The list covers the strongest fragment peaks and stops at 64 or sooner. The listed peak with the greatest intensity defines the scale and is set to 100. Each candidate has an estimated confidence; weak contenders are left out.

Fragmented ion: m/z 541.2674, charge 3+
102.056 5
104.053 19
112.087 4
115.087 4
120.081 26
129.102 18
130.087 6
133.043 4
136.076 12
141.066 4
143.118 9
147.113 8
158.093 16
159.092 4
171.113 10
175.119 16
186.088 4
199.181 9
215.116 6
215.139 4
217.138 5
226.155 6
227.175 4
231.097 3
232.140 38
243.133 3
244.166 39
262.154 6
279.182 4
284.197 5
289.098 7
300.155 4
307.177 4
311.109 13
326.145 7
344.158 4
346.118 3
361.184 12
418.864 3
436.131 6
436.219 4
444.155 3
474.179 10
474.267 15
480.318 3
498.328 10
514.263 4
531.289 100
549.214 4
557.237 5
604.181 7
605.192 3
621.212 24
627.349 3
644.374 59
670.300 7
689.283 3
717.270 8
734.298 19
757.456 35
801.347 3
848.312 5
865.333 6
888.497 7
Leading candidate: NAC[Carbamidomethyl]QM[Oxidation]LMILGLEGR
How sure: confident, 99%
Modified residues: carbamidomethylation on C3 and oxidation on M5
Molecular formula: C66H116N20O21S3
Monoisotopic mass: 1620.7786 Da
Mass error: +1.1 ppm
Share of listed intensity explained: 71%
Cleavages seen: 12 of 13
From protein: Cullin-3 (CUL3, Q13618)
Location: 185-198
Species: Homo sapiens
Precursor neutral mass: 1620.780 Da
Residues the ladder does not order: N1-A2
Fragment annotation:
* 102.056 = immonium E
* 104.053 = immonium M
* 112.087 = immonium R-NH3
* 133.043 = immonium C(cam)
* 143.118 = int LG-CO
* 158.093 = a2
* 171.113 = int LG
* 175.119 = y1
* 186.088 = b2
* 199.181 = int IL-CO
* 215.116 = y2-NH3
* 215.139 = int LE-CO
* 227.175 = int IL
* 232.140 = y2
* 243.133 = int LE
* 284.197 = int ILG
* 289.098 = int C[Carbamidomethyl]Q
* 300.155 = int GLE
* 344.158 = y3-NH3
* 346.118 = b3
* 361.184 = y3
* 436.131 = int C[Carbamidomethyl]QM[Oxidation]
* 474.179 = b4
* 474.267 = y4
* 514.263 = y5-NH3
* 531.289 = y5
* 549.214 = int C[Carbamidomethyl]QM[Oxidation]L
* 604.181 = b5-NH3
* 621.212 = b5
* 627.349 = y6-NH3
* 644.374 = y6
* 670.300 = b6-CH4SO
* 717.270 = b6-NH3
* 734.298 = b6
* 757.456 = y7
* 848.312 = b7-NH3
* 865.333 = b7
* 888.497 = y8

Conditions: The sample was taken from Homo sapiens. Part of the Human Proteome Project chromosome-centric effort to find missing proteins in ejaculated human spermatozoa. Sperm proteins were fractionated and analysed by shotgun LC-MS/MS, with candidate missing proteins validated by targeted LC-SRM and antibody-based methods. Sample conditions: material: ejaculated spermatozoa. Enzyme: trypsin. MS/MS fragmentation: HCD.